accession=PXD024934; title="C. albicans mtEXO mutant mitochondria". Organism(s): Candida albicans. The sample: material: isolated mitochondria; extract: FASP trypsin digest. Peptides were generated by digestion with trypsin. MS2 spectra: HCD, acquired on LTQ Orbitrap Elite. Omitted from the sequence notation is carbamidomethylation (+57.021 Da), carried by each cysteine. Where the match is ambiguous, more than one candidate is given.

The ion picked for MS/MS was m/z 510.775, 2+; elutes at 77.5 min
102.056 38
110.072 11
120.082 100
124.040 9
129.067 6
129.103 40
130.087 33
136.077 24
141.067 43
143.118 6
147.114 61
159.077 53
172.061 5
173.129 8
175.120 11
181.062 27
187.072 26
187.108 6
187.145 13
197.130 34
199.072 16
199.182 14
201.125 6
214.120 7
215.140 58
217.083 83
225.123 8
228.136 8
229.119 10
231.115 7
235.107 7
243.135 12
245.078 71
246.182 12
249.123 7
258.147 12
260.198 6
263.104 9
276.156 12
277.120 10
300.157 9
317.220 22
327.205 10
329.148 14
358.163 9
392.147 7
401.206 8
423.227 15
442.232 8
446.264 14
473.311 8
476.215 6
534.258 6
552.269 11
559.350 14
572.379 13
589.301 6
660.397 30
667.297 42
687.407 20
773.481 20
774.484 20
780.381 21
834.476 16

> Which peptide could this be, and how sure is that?
GEFDVNLVK
Chance of being right: 0.99

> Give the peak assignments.
y1 147.114; y2 246.182; y4 473.311; y5 572.379; y6 687.407; y7 834.476; b2 187.072; y1-H2O 129.103; y1-NH3 130.087; a2 159.077; internal-VNL 327.205; internal-DVN 329.148; internal-EFD 392.147; internal-DVNL 442.232; internal-FDVN 476.215; E immonium 102.056; F immonium 120.082
Probably co-isolated: ELIDEFEK [z=2] - b2 243.135; y2 276.156; y3 423.227; y4 552.269; y5 667.297; y6 780.381